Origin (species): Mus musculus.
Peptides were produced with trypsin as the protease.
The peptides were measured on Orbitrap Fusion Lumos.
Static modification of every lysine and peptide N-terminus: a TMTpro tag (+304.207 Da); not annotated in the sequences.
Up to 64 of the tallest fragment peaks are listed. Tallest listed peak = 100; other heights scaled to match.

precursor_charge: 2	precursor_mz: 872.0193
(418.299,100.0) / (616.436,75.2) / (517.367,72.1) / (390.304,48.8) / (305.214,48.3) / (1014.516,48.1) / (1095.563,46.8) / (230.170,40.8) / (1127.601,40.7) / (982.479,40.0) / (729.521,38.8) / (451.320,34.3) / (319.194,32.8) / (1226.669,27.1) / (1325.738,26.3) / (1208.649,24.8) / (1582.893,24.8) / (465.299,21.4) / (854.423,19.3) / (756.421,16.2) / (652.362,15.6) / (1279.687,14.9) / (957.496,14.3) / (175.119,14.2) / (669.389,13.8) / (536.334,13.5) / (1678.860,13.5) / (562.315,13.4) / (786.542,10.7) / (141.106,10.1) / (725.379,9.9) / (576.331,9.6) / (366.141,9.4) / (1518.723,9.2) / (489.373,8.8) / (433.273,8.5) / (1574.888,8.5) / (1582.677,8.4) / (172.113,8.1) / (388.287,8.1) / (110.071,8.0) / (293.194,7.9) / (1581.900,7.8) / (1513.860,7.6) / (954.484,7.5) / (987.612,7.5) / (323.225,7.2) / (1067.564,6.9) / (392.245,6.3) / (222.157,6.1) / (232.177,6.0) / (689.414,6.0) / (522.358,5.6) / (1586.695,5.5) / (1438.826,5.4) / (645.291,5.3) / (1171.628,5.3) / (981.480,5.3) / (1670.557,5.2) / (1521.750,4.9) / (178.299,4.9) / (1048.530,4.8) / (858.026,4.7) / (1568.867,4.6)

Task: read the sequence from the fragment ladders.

Neutral precursor mass: 1742.024 Da, from m/z 872.0193 at charge 2+.

Here is the y series, read from the C-terminus and starting from water plus a proton (19.018):
y1 451.320: +432.302 = K(+304.21)
y? 669.389: +218.069 = a gap that fits A + M(+15.99), or M + S (order open)
y? 756.421: +87.032 = S
y? 957.496: +201.075 = a gap that fits N + S (order open)
y? 1014.516: +57.020 = G
y? 1127.601: +113.085 = L/I
y? 1226.669: +99.068 = V
y? 1325.738: +99.069 = V
What is left from the last y ion to MH+: 417.29 = L/I with the terminal +304.21

Beginning at a proton (1.007), read the b ions from the N-terminus:
b1 418.299: +417.292 = L/I with the terminal +304.21
b2 517.367: +99.068 = V
b3 616.436: +99.069 = V
b4 729.521: +113.085 = L/I
b5 786.542: +57.021 = G
b7 987.612: +201.070 = a gap that fits N + S (order open)
From: last b ion; to: whole peptide (MH+ - H2O); difference: 737.41 = a gap that this step does not resolve

Partial sequence: LVVLG[201.070 Da]S[218.069 Da]K. L stands for leucine or isoleucine, which have the same mass.

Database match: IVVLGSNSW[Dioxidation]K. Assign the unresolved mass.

SN accounts for the 201.070 gap (calc. 201.075).
W[Dioxidation] accounts for the 218.069 gap (calc. 218.069).
Whole peptide: calculated 1742.022 Da, measured 1742.024.

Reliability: 0.90
Fragment annotation: 305.214 is tag ion, 390.304 is a1, 418.299 is b1, 451.320 is y1, 489.373 is a2, 517.367 is b2, 616.436 is b3, 652.362 is y2-NH3, 669.389 is y2, 729.521 is b4, 756.421 is y3, 786.542 is b5, 957.496 is y5, 987.612 is b7, 1014.516 is y6, 1127.601 is y7, 1208.649 is y8-H2O, 1226.669 is y8, 1325.738 is y9